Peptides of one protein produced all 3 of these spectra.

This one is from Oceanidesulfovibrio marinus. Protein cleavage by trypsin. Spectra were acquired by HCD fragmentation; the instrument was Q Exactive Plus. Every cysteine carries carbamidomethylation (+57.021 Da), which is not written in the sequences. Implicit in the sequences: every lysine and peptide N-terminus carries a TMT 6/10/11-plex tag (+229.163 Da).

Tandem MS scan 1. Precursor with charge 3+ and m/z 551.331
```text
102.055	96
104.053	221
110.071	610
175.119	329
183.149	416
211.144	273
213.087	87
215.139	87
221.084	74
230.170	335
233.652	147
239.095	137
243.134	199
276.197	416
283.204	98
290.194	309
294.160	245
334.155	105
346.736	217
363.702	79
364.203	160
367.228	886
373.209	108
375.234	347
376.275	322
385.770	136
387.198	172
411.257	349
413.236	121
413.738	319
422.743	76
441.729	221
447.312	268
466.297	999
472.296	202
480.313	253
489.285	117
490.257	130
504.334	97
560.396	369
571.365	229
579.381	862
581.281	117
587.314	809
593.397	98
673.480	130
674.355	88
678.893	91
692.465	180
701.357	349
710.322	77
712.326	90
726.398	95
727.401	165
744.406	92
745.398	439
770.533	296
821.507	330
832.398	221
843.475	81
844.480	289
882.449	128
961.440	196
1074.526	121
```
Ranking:
- VDETAHPLLAK (confidence 0.99)
Peak labels:
* 102.055 = imm E
* 110.071 = imm H
* 230.170 = intact tag
* 376.275 = y_1
* 385.770 = y_5 2+
* 441.729 = b_6 2+
* 447.312 = y_2
* 490.257 = b_7 2+
* 560.396 = y_3
* 673.480 = y_4
* 674.355 = b_4
* 745.398 = b_5
* 770.533 = y_5
* 882.449 = b_6
Likely co-fragmented peptide: HVIIEMNPDTVR/3 at m/z 551.64, with y_1 175.119, y_3 375.234, b_2 466.297, b_3 579.381, y_5 587.314, b_4 692.465, y_6 701.357, b_5 821.507, y_7 832.398, y_8 961.440, y_9 1074.526

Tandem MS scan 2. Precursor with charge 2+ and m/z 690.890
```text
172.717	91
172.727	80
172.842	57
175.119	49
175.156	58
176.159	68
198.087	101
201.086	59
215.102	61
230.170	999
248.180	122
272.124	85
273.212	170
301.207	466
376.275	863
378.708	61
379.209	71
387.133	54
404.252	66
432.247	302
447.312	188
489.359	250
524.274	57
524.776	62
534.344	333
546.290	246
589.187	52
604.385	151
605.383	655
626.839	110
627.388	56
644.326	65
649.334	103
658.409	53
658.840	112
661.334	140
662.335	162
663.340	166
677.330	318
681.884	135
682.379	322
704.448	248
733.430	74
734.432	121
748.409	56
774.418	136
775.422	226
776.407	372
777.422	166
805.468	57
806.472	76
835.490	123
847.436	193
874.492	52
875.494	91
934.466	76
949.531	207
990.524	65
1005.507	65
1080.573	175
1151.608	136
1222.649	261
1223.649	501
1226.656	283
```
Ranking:
- AMNMVASAK (confidence 0.99)
Peak labels:
* 230.170 = intact tag
* 273.212 = a_1
* 301.207 = b_1
* 376.275 = y_1
* 404.252 = a_2
* 432.247 = b_2
* 447.312 = y_2
* 534.344 = y_3
* 546.290 = b_3
* 605.383 = y_4
* 649.334 = a_4
* 677.330 = b_4
* 681.884 = prec-H2O 2+
* 682.379 = prec-NH3 2+
* 704.448 = y_5
* 835.490 = y_6
* 847.436 = b_6
* 934.466 = b_7
* 949.531 = y_7
* 1005.507 = b_8
* 1080.573 = y_8

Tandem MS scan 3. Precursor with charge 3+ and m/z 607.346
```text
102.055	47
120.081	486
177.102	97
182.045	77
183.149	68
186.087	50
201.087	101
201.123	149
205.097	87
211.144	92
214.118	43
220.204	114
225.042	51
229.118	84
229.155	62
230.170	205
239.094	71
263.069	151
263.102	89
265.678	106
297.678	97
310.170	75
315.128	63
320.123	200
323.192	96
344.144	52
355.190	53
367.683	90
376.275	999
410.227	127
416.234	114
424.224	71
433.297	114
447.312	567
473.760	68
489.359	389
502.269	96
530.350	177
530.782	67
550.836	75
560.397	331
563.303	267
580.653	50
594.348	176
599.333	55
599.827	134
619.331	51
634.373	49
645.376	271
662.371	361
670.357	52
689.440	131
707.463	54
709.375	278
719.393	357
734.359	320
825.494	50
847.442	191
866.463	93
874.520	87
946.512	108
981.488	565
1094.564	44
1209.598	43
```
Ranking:
- ELM(ox)DIVGGAEALK (confidence 0.99)
Peak labels:
* 102.055 = imm E
* 186.087 = internal GGA
* 214.118 = internal VGG
* 230.170 = intact tag
* 315.128 = internal GGAE
* 376.275 = y_1
* 489.359 = y_2
* 560.397 = y_3
* 619.331 = b_3
* 670.357 = b_4-CH4SO
* 689.440 = y_4
* 734.359 = b_4
* 847.442 = b_5
* 874.520 = y_7
* 946.512 = b_6

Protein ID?
ATP synthase gamma chain (atpG, A0A6P1ZK43).

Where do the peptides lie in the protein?
AMNMVASAK (23-31), VDETAHPLLAK (60-70), ELMDIVGGAEALK (282-294).

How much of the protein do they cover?
Sequence coverage is 11% (33 of 295 residues).